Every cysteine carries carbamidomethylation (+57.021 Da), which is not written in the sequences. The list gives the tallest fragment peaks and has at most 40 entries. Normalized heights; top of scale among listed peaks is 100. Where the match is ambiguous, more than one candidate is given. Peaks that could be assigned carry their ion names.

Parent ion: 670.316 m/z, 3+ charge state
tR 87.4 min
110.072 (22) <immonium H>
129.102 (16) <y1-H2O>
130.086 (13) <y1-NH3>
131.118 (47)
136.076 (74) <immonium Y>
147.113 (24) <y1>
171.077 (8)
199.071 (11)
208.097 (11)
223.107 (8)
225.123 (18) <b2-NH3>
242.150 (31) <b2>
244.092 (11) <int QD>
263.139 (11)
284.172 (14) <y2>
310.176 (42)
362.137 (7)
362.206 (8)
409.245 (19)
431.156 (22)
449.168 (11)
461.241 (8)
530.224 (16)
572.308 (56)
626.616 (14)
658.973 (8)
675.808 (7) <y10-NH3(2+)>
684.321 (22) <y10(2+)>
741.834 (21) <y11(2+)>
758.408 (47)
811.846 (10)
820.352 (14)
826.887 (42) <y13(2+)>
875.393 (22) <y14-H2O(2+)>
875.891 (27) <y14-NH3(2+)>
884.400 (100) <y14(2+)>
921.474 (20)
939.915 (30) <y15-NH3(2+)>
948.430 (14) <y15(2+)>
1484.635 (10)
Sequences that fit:
1) LQDGLDQYERYSEQHK: 0.90
PTMs: none; Formula: C86H129N25O31; Calculated monoisotopic mass: 2007.9286 Da; Bond coverage: 7 of 15; Protein's organism: Homo sapiens

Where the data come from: This sample is of Homo sapiens origin. FFPE tissue microdissection, protein extraction, digestion, LC-MS/MS on Q Exactive; total protein approach quantification. Sample conditions: material: colorectal tissue, microdissected cells (FFPE); clinical group: adenoma. Peptides were generated by digestion with trypsin. Fragmentation was done with HCD.